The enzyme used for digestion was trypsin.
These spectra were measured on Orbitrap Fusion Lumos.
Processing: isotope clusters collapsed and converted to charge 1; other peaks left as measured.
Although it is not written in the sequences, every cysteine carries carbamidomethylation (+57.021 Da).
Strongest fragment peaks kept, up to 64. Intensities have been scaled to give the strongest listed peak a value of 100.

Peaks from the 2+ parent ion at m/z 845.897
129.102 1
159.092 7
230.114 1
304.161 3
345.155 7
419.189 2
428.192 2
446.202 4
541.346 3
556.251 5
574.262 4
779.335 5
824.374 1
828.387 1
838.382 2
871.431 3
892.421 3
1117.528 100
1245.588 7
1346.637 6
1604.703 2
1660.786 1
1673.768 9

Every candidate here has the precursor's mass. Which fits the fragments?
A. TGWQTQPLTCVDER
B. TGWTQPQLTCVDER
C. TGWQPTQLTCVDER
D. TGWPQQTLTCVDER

B
Ion types: b and y; matched: 8 for A, 10 for B, 6 for C and 6 for D.

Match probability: 99%
Fragment assignments: 159.092 = W immonium | 230.114 = internal-TQ | 304.161 = y2 | 345.155 = b3 | 419.189 = y3 | 428.192 = b4-H2O | 446.202 = b4 | 556.251 = b5-H2O | 574.262 = b5 | 779.335 = y6 | 892.421 = y7 | 1117.528 = y9 | 1245.588 = y10 | 1346.637 = y11